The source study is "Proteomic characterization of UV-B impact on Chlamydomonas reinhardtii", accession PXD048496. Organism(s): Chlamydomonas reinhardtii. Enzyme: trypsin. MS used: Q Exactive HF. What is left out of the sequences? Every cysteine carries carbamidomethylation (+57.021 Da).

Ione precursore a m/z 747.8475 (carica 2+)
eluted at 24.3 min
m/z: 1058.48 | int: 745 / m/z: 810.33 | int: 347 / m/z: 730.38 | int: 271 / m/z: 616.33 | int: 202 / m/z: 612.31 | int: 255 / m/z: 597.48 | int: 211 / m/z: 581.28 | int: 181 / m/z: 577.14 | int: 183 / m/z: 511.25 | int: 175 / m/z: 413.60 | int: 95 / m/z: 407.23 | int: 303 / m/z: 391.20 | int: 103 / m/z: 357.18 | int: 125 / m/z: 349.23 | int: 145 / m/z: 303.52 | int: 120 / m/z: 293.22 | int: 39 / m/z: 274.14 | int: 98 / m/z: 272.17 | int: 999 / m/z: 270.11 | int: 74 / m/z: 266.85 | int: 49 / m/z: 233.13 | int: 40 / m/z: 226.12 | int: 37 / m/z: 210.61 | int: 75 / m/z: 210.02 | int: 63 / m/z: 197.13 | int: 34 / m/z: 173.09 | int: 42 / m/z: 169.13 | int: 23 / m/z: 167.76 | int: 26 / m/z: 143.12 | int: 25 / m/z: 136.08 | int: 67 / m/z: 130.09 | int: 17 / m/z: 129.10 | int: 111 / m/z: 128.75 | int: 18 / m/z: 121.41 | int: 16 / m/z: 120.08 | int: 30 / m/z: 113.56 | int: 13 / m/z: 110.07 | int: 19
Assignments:
  272.17 y2 +PR
  612.31 y6
  1058.48 y10
  173.09 b2 +TA
  274.14 b3 +T
  226.12 internal PGA
  120.08 immonium F
  136.08 immonium Y
Best match: TATYPDFSPGADPR
Confidence: probable, 90%
Modifications: none
Elemental formula: C66H95N17O23
Theoretical neutral mass: 1493.6787 Da
Precursor mass error: +1.2 ppm
Backbone bonds with an ion: 5 of 13
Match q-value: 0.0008
From protein: EGF-like domain-containing protein (CHLRE_15g635950v5, A0A2K3CWF9)
Position in protein: 162-175
Measured neutral mass: 1493.680 Da
Order not shown by the fragments: T1-A2, P5-S8, P9-D12, P13-R14